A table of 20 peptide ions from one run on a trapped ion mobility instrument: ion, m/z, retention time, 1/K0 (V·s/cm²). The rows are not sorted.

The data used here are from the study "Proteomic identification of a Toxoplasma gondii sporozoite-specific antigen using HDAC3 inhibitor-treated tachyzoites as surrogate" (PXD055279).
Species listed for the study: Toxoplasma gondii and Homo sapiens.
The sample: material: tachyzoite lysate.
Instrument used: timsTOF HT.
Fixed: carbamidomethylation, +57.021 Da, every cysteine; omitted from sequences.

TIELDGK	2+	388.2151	4.3	0.754
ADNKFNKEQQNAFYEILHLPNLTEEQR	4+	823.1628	15.6	0.978
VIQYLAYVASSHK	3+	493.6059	10.2	0.812
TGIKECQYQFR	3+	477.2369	5.1	0.812
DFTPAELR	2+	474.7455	8.6	0.850
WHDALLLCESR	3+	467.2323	9.4	0.755
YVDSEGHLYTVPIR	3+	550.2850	8.7	0.938
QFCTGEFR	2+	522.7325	6.3	0.861
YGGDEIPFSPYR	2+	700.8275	11.5	0.987
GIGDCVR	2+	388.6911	3.3	0.755
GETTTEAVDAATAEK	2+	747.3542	5.3	1.009
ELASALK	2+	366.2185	4.3	0.737
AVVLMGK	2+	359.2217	5.5	0.743
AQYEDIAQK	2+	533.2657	3.8	0.868
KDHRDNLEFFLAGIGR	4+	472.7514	12.8	0.793
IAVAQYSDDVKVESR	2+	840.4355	7.2	1.178
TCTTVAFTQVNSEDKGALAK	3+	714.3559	7.9	1.013
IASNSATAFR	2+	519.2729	4.1	0.836
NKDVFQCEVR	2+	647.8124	4.4	0.937
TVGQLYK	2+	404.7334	4.0	0.765